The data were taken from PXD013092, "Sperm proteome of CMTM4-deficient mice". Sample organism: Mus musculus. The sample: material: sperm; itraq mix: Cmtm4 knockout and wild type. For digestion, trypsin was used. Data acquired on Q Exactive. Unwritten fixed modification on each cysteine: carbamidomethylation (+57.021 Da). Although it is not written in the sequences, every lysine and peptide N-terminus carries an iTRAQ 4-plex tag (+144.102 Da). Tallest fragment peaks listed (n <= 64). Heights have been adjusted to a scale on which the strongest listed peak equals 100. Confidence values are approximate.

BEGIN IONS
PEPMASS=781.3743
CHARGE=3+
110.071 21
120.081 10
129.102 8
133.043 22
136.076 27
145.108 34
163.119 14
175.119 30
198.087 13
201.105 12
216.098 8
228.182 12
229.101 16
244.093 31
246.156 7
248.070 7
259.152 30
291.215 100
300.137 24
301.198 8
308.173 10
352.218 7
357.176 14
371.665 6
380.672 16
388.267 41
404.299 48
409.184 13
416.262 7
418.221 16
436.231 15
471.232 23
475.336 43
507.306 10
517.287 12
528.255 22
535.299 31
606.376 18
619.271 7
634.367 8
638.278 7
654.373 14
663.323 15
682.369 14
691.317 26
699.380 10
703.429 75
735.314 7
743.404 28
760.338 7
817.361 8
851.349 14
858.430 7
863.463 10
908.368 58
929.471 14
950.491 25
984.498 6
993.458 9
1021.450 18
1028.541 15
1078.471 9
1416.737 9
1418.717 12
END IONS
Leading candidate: NPDGYCGLGGTGVSCPMAIK (firm)
Modifications: only the fixed ones
Formula: C93[13C]6H160N26[15N]2O31S3
Monoisotopic mass: 2341.1108 Da
Mass error: -4.2 ppm
Intensity explained: 59%
Source protein: Mitochondrial peptide methionine sulfoxide reductase (Msra, Q9D6Y7)
Residues: 213-232
Observed mass: 2341.101 Da
Order taken from the database: P2-D3, G10-V13
Fragment assignments: 133.043 (Imm-C(cam)) | 136.076 (Imm-Y) | 145.108 (cleaved tag) | 198.087 (internal GGT-H2O) | 201.105 (internal PM-CO) | 216.098 (internal GGT) | 229.101 (internal PM) | 248.070 (internal SC) | 259.152 (b1) | 291.215 (y1) | 300.137 (internal PMA) | 352.218 (y5(2+)) | 404.299 (y2) | 471.232 (b3) | 475.336 (y3) | 528.255 (b4) | 606.376 (y4) | 663.323 (a5) | 691.317 (b5) | 703.429 (y5) | 851.349 (b6) | 863.463 (y6) | 908.368 (b7) | 950.491 (y7) | 993.458 (a8) | 1021.450 (b8) | 1078.471 (b9) | 1416.737 (y13-H2O)